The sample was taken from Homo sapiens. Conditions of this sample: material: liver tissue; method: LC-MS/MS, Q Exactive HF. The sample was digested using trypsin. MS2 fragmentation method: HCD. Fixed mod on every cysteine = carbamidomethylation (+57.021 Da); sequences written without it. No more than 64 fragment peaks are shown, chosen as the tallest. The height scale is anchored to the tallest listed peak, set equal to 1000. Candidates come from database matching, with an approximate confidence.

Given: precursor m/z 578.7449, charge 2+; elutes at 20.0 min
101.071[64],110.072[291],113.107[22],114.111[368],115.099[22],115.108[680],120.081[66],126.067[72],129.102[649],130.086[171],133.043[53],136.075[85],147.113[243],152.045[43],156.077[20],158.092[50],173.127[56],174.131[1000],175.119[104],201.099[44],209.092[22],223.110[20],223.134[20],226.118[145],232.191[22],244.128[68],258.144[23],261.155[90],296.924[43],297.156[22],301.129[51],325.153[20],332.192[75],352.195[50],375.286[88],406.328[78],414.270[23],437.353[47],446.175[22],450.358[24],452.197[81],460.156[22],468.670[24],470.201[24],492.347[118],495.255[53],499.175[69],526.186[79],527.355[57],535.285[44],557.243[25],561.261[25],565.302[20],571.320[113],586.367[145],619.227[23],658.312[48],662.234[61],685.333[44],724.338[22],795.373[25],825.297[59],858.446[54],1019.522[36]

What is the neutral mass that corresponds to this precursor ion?
Neutral mass = 2 × (m/z − 1.00728) = 1155.475 Da.

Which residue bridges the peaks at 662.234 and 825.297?
Delta = 163.063; match: tyrosine (Y) (residue mass 163.063).

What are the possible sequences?
[+43.0058]-GTCHYYANK
Assignment confidence: near certain, 99%

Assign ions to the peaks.
110.07 -> immonium H; 129.10 -> y1-H2O; 130.09 -> y1-NH3; 133.04 -> immonium C(cam); 136.08 -> immonium Y; 147.11 -> y1; 244.13 -> y2-NH3; 261.16 -> y2; 332.19 -> y3; 495.26 -> y4; 499.18 -> b4; 658.31 -> y5; 662.23 -> b5; 795.37 -> y6; 825.30 -> b6

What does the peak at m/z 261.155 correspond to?
The signal at m/z 261.155 is annotated y2: the last 2 residues (NK), charge 1+.

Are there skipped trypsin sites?
There are none.

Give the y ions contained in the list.
y1, y2, y3, y4, y5 and y6.

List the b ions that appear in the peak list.
b4, b5 and b6.